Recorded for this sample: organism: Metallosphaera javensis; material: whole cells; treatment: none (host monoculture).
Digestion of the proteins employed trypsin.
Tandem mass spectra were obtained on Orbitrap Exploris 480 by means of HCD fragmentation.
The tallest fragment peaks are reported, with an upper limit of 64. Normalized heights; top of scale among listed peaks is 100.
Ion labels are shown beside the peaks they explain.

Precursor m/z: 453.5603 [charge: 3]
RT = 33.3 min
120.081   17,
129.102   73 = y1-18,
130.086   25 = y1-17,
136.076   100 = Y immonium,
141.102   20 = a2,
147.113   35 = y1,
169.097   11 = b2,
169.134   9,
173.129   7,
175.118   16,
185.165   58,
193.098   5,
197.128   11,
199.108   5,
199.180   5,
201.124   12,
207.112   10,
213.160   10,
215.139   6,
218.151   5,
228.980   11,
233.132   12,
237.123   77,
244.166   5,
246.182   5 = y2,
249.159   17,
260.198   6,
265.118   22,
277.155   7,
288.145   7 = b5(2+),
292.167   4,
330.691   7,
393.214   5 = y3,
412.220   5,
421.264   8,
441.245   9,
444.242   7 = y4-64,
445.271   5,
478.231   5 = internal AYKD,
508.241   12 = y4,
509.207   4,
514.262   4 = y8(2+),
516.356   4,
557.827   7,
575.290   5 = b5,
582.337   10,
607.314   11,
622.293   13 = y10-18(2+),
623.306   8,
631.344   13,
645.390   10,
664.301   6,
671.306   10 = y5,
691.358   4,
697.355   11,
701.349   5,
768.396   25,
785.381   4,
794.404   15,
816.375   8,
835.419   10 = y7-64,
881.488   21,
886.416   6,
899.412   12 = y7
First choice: PAYKDLYDM(+15.99)VK
Conf.: 0.99
Formula: C62H95N13O19S
Monoisotopic mass: 1357.6588 Da
Matched intensity: 40%
Backbone bonds with an ion: 9 of 10
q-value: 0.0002
Neutral mass: 1357.659 Da
Order not fixed by the main ion series: P1-A2